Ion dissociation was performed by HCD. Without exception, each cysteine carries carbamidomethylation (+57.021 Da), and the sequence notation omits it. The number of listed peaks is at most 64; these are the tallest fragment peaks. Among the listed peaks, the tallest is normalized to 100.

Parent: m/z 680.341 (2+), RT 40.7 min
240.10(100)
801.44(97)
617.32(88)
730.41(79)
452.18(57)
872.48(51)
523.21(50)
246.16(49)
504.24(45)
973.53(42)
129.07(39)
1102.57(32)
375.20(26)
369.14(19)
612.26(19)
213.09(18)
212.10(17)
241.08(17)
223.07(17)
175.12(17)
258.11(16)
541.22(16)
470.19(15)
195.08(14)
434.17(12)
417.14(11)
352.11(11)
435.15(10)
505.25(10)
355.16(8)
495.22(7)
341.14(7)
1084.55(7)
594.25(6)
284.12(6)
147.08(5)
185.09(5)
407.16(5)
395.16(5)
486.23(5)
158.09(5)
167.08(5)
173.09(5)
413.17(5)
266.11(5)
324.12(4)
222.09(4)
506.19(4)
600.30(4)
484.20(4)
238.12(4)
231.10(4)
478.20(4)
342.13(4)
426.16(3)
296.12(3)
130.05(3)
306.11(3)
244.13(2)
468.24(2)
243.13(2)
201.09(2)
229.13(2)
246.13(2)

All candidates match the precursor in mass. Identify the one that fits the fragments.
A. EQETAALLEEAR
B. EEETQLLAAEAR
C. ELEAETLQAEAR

Answer: A

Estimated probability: 99%
Fragment annotation: b2-18 at 240.10 | y7 at 801.44 | y5 at 617.32 | y6 at 730.41 | y8 at 872.48 | y2 at 246.16 | y4 at 504.24 | y9 at 973.53 | y10 at 1102.57 | y3 at 375.20 | b3-18 at 369.14 | b6-18 at 612.26 | int(ET-18) at 213.09 | b2-17 at 241.08 | y1 at 175.12 | b2 at 258.11 | b5-18 at 541.22 | b4-18 at 470.19 | y4-18 at 486.23 | y1-17 at 158.09 | int(TA) at 173.09 | y5-17 at 600.30 | int(ET) at 231.10 | int(TAA) at 244.13 | int(LE) at 243.13 | int(EA) at 201.09 | y2-17 at 229.13